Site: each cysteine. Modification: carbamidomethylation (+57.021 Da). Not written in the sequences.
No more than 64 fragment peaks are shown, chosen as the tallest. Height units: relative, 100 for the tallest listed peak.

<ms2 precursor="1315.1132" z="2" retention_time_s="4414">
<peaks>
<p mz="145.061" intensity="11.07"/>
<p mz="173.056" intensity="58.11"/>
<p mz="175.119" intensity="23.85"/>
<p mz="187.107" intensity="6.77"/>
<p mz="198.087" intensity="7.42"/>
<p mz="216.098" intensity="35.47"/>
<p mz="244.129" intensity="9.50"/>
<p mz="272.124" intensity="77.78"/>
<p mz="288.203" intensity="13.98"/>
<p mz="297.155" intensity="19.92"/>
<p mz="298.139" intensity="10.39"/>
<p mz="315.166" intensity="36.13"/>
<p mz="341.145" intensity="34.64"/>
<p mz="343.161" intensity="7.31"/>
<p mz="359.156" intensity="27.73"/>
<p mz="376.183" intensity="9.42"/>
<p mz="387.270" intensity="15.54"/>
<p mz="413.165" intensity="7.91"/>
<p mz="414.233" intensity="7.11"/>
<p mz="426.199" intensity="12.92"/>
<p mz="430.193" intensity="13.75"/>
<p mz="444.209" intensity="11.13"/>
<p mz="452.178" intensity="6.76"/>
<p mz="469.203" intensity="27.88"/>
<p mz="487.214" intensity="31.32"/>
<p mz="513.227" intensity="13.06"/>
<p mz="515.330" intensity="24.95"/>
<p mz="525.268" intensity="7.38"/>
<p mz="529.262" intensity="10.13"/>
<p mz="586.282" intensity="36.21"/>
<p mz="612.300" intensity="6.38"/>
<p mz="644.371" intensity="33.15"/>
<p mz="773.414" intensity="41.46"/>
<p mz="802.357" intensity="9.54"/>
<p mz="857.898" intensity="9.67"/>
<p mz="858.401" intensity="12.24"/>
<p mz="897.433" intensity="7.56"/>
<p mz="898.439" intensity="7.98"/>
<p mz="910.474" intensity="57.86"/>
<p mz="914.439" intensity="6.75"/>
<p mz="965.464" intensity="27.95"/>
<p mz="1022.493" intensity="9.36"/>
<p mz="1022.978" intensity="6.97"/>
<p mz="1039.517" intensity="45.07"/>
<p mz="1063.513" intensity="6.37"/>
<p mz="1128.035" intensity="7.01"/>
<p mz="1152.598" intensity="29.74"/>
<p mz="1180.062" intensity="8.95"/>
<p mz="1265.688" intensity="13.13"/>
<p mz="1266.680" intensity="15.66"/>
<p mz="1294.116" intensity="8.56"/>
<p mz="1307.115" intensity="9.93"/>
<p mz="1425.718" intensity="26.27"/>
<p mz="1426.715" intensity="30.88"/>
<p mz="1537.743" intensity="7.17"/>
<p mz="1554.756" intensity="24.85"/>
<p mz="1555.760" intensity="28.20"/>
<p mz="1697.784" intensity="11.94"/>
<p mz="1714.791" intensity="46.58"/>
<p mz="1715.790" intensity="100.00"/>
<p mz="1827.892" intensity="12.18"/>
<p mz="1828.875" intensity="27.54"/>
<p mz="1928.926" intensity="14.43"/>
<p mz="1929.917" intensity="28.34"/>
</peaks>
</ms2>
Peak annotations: 175.119 = y1+; 288.203 = y2+; 387.270 = y3+; 515.330 = y4+; 644.371 = y5+; 773.414 = y6+; 910.474 = y7+; 1039.517 = y8+; 1152.598 = y9+; 1265.688 = y10+; 1425.718 = y11+; 1554.756 = y12+; 1714.791 = y13+; 857.898 = y13++; 914.439 = y14++; 1928.926 = y15+; 173.056 = b1+; 272.124 = b2+; 359.156 = b3+; 487.214 = b4+; 586.282 = b5+; 802.357 = b7+; 1537.743 = y12-NH3+; 341.145 = b3-H2O+; 469.203 = b4-H2O+; 897.433 = b8-H2O+; 145.061 = a1+; 244.129 = a2+; 187.107 = int. VS; 198.087 = int. SQ-H2O; 216.098 = int. SQ; 297.155 = int. VSQ-H2O; 315.166 = int. VSQ; 343.161 = int. QVD; 414.233 = int. VSQV; 430.193 = int. SQVD; 444.209 = int. QVDT; 858.401 = y13++ isotope; 898.439 = b8-H2O+ isotope; 1426.715 = y11+ isotope; 1555.760 = y12+ isotope; 1929.917 = y15+ isotope
Leading candidate: (+43.01)-EVSQVDTICECLLEHEEQVLR, probability 99%
Molecular formula: C108H177N31O41S2
Calculated mass: 2628.2160 Da
Backbone bonds with an ion: 20 of 20
Neutral mass: 2628.212 Da

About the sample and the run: The sample was taken from Homo sapiens. Sample details: clinical group: histologically normal; time: adult; material: CD4+ T cells; extract: basic reversed-phase peptide fractionation; method: basic reversed-phase fractionation, LTQ Orbitrap Elite; fraction: 18. Proteins were proteolysed with trypsin. Method used for fragmentation: HCD.